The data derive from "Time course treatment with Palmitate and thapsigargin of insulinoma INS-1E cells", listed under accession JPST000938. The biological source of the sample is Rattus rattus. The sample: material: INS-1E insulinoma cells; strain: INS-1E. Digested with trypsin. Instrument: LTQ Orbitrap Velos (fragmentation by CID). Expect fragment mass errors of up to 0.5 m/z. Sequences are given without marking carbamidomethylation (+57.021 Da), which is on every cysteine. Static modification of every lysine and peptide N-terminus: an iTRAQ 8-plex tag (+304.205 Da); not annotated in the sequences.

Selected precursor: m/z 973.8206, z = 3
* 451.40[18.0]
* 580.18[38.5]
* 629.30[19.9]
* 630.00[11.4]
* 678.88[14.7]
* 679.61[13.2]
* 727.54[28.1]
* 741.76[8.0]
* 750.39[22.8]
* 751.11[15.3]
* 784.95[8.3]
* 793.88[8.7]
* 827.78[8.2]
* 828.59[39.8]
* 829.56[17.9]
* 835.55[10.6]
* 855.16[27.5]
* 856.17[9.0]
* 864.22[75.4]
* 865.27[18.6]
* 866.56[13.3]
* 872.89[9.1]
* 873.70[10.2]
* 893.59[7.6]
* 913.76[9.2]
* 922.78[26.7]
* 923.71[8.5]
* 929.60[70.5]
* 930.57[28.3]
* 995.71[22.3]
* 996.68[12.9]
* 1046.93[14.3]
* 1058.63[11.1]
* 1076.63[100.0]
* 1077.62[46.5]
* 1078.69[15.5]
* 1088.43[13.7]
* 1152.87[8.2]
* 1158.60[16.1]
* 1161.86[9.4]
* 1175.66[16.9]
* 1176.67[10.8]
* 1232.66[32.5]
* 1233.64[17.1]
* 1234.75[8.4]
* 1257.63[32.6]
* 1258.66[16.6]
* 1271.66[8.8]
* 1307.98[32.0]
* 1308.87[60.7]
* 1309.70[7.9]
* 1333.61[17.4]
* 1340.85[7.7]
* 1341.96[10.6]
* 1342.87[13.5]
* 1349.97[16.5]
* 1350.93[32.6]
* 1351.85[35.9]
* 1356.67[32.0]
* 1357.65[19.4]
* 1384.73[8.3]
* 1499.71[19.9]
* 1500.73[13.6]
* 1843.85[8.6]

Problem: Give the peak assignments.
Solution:
mz,ion
451.40,y1
580.18,y2
727.54,y3
828.59,y4
929.60,y5
1076.63,y6
1175.66,y7
1232.66,y8
1333.61,y9
1499.71,b11
750.39,b11++
793.88,b12++
872.89,b14++
1843.85,b15
922.78,b15++
1046.93,b17++
1058.63,y6-H2O
1158.60,y7-NH3
784.95,b12-H2O++
835.55,b13-H2O++
864.22,b14-H2O++
913.76,b15-H2O++
1161.86,b19-H2O++
829.56,y4 isotope
930.57,y5 isotope
1077.62,y6 isotope
1176.67,y7 isotope
1233.64,y8 isotope
1500.73,b11 isotope

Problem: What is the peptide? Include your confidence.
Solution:
  RGDAGAEYVM(+15.99)ESTGVFTTM(+15.99)EK - 0.90

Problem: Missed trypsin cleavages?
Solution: 1 missed, following R1.

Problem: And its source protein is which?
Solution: Glyceraldehyde-3-phosphate dehydrogenase (LOC108352348, E9PTN6, Rattus norvegicus), residues 85 to 105.

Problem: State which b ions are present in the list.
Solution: b11, b12, b14, b15 and b17.